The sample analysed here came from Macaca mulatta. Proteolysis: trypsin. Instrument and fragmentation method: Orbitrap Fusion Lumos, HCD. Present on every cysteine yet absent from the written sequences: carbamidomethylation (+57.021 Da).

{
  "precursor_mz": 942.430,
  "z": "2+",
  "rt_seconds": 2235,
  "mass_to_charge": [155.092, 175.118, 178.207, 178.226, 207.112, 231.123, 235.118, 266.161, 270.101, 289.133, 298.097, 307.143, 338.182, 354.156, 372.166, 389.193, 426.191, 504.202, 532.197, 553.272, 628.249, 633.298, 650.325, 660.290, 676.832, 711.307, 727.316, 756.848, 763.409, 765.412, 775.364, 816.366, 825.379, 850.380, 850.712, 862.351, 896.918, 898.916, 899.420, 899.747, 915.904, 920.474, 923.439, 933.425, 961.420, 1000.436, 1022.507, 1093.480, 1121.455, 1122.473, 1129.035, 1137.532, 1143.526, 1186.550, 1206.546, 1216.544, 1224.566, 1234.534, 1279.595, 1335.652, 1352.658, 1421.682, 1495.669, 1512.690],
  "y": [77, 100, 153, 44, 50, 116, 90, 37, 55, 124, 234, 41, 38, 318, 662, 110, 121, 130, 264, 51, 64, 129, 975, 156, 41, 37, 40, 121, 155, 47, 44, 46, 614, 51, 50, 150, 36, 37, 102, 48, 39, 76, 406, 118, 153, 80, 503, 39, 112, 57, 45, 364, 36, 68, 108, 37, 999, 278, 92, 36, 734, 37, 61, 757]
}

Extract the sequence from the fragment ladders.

The precursor, m/z 942.430 with charge state 2+, has neutral mass 1882.845 Da.

y series, reading in from the C-terminus, initial value water plus a proton (19.018):
y1 175.118: +156.100 = R
y2 338.182: +163.064 = Y
y4 553.272: +215.090 = possibly N + T, or Q + S (order not shown)
y5 650.325: +97.053 = P
y6 763.409: +113.084 = L/I
y7 923.439: +160.030 = C(+57.02)
y8 1022.507: +99.068 = V
y9 1137.532: +115.025 = D
y10 1224.566: +87.034 = S
y11 1352.658: +128.092 = K
y12 1512.690: +160.032 = C(+57.02)
Final y -> MH+: 371.16 = a gap, left open

b ladder, read from the N-terminal end, beginning with a proton (1.007):
b? 372.166: +371.159 = a gap, left open
b? 532.197: +160.031 = C(+57.02)
b? 660.290: +128.093 = K
b? 862.351: +202.061 = possibly A + M, or D + S (order not shown)
b? 961.420: +99.069 = V
b? 1121.455: +160.035 = C(+57.02)
b? 1234.534: +113.079 = L/I

What the steps support is <371.159>CKSDVCLP<215.090>YR; they leave the rest open. Read L as L or I.

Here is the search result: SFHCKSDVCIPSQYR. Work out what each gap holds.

371.159: SFH, 371.159 by calculation
215.090: SQ, 215.091 by calculation
Total: 1882.845 Da calculated, 1882.845 Da from the precursor.

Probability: 99%
Peak assignments: 1224.566 y10 | 650.325 y5 | 1512.690 y12 | 1352.658 y11 | 372.166 b3 | 825.379 y13^2+ | 1022.507 y8 | 923.439 y7 | 1137.532 y9 | 354.156 b3-18 | 1234.534 b10 | 532.197 b4 | 298.097 HC internal | 660.290 b5 | 763.409 y6 | 961.420 b8 | 862.351 b7 | 504.202 a4 | 633.298 y5-17 | 289.133 CK internal | 426.191 HCK internal | 756.848 y12^2+ | 933.425 precursor-18^2+ | 1121.455 b9 | 1206.546 y10-18 | 175.118 y1 | 1495.669 y12-17 | 270.101 HC-28 internal | 553.272 y4 | 207.112 a2 | 816.366 y13-18^2+ | 676.832 y11^2+ | 338.182 y2 | 898.916 y14^2+